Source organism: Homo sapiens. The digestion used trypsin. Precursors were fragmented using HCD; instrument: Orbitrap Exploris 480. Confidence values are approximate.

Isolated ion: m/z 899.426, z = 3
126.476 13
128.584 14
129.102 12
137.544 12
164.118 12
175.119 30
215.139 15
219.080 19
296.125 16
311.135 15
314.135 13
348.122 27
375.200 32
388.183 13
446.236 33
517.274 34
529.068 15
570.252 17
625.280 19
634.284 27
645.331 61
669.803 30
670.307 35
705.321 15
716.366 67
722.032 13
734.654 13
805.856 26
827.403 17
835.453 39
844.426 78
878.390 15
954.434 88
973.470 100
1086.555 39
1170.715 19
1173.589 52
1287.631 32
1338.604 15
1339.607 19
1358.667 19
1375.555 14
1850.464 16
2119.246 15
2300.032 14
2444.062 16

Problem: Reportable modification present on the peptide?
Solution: Yes, list oxidation on M1.

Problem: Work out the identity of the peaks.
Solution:
175.119 y1+ +R
375.200 y3+ +AE
446.236 y4+ +A
517.274 y5+ +A
645.331 y6+ +Q
716.366 y7+ +A
844.426 y8+ +Q
973.470 y9+ +E
1086.555 y10+ +L
1173.589 y11+ +S
1287.631 y12+ +N
1358.667 y13+ +A
219.080 b2+ +M(+15.99)A
348.122 b3+ +E
954.434 b9+
634.284 b12++ +PSE
1338.604 b13+ +A
669.803 b13++
705.321 b14++ +A
805.856 b16++ +NS
827.403 y8-NH3+
625.280 b12-H2O++
296.125 int PSE-H2O
314.135 int PSE
570.252 int PSEAAN
670.307 b13++ isotope
1339.607 b13+ isotope

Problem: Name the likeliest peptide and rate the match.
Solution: M(+15.99)AEIGEHVAPSEAANSLEQAQAAAER, very strong

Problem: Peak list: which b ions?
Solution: b2, b3, b9, b12, b13, b14 and b16.

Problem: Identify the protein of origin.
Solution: Multifunctional protein CAD (CAD, P27708), residues 522 to 547.

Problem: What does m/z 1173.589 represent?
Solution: The annotation at m/z 1173.589 is y11+, which stands for the last 11 residues (SLEQAQAAAER), charge 1+.